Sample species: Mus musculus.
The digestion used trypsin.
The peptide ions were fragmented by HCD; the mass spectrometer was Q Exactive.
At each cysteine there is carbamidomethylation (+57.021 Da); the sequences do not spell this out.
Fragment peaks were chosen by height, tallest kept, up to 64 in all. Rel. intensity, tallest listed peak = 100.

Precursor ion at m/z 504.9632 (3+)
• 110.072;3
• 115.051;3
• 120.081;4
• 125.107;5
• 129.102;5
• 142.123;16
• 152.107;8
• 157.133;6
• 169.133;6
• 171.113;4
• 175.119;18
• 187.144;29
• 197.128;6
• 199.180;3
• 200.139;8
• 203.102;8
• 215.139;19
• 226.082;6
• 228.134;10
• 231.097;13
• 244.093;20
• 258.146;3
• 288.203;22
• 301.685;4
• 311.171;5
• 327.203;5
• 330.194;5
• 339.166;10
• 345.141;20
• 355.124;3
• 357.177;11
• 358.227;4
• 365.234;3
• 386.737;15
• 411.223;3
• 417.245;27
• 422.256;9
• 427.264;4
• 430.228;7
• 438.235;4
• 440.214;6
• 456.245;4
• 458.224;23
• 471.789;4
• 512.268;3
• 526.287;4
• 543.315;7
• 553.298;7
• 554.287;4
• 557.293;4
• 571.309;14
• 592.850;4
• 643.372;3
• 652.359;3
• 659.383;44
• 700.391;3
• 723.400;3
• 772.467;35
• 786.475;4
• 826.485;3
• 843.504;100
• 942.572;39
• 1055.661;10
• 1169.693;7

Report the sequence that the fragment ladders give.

Precursor neutral mass is 1511.868 Da (m/z 504.9632, charge state 3+).

Starting from water plus a proton (19.018), the y series reads from the C-terminus:
y1 175.119: +156.101 = R
y2 288.203: +113.084 = L/I
y3 417.245: +129.042 = E
y ion 659.383: +242.138 = a mass that would fit E + L/I, or K + N
y ion 772.467: +113.084 = L/I
y ion 843.504: +71.037 = A
y ion 942.572: +99.068 = V
y ion 1055.661: +113.089 = L/I
y ion 1169.693: +114.032 = N
From: last y ion; to: whole peptide (MH+); difference: 343.18 = a stretch of undetermined residues

The b ions, taken from the N-terminus, build up from a proton (1.007):
b2 215.139: +214.132 = a mass that would fit L/I + T
b4 458.224: +243.085 = a mass that would fit D + Q, or E + N, or G + W
b5 571.309: +113.085 = L/I

The complement of y 1169.693 lies 129.05 from b 215.139: E

The steps fix [214.132]ENLVAL[242.138]ELR, where a mass stands for residues that they leave open. Read L as L or I.

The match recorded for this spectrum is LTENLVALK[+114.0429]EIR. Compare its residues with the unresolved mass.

The gap of 214.132 is LT, calculated 214.132.
The gap of 242.138 is K[+114.0429], calculated 242.138.
Its calculated mass is 1511.867 Da, and the precursor gives 1511.868.

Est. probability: 0.99
Fragment annotation: internal VA (171.113); y1 (175.119); a2 (187.144); b2-H2O (197.128); internal NL-CO (200.139); internal TE-CO (203.102); b2 (215.139); internal EN-H2O (226.082); internal NL (228.134); internal TE (231.097); internal EN (244.093); y2 (288.203); internal NLV (327.203); y4²⁺ (330.194); internal ENL-H2O (339.166); internal TEN (345.141); internal ENL (357.177); y5²⁺ (386.737); y3 (417.245); y6²⁺ (422.256); internal ALK[+114.0429] (427.264); a4 (430.228); b4-H2O (440.214); internal ENLV (456.245); b4 (458.224); y7²⁺ (471.789); a5 (543.315); b5-H2O (553.298); b5-NH3 (554.287); b5 (571.309); y4 (659.383); b7-H2O (723.400); y5 (772.467); y6-NH3 (826.485); y6 (843.504); y7 (942.572); y8 (1055.661); y9 (1169.693)